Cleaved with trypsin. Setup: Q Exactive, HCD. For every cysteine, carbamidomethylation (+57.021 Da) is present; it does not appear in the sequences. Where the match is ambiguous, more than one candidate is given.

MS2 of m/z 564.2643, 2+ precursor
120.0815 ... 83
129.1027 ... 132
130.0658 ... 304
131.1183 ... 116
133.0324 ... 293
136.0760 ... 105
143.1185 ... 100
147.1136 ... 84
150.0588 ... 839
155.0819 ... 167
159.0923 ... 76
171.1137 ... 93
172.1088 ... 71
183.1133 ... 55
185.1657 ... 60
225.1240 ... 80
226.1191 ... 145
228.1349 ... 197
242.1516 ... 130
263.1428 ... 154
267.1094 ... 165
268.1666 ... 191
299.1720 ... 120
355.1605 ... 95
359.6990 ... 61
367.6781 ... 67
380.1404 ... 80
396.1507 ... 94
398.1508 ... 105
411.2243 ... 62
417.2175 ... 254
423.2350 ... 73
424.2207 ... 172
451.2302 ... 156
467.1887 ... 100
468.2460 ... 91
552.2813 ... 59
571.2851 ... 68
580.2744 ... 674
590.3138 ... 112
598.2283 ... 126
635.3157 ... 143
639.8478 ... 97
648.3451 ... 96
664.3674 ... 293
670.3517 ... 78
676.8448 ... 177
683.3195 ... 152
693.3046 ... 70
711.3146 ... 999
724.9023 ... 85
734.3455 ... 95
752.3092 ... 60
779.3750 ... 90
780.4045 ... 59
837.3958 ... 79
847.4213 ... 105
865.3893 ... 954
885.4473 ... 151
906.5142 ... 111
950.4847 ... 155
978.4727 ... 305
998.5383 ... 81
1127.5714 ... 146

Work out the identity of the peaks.
150.0588 y1 +M, 263.1428 y2 +L, 417.2175 y4 +PG, 451.2302 b4, 580.2744 b5 +E, 711.3146 b6 +M, 865.3893 b8 +PG, 978.4727 b9 +L, 693.3046 b6-H2O, 423.2350 a4, 552.2813 a5, 683.3195 a6, 837.3958 a8, 950.4847 a9, 143.1185 int(GL-CO), 155.0819 int(PG), 171.1137 int(GL), 267.1094 int(EH), 268.1666 int(PGL), 380.1404 int(HEM-H2O), 396.1507 int(EHE), 398.1508 int(HEM), 467.1887 int(AEHE)

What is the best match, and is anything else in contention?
{"LAEHEMPGLM": "99%"}